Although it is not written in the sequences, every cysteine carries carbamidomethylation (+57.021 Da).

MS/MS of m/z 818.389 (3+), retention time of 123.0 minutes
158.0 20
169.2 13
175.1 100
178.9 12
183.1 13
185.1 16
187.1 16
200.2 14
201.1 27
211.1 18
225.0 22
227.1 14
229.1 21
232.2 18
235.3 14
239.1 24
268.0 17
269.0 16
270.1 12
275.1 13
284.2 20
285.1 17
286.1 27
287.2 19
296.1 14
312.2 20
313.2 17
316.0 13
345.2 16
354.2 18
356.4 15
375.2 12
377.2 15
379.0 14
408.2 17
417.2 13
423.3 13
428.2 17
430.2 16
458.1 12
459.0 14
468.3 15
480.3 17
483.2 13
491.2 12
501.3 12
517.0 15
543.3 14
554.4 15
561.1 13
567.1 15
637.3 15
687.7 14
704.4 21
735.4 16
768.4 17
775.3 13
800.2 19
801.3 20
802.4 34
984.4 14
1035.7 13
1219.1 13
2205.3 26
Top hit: QGTHQAMDDIRESVAELAYYR
Assignment confidence: high
Other contenders: none
Mods: none | Calculated monoisotopic mass: 2452.1441 Da | Share of listed intensity explained: 18% | Cleavages seen: 3 of 20 | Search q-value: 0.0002
What each peak is:
* 158.0 = a2 or y1-NH3
* 169.2 = b2-NH3
* 175.1 = y1
* 312.2 = b6++
* 483.2 = y3-H2O
* 501.3 = y3
* 735.4 = b13++ or y12++
* 984.4 = b9 or y8

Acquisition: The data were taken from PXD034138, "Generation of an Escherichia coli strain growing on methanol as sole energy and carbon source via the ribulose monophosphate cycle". The sample was taken from Escherichia coli. Sample conditions: material: cells. The sample was digested using trypsin. Instrument = Orbitrap Fusion Lumos. Fragment m/z values are accurate only to about 0.5.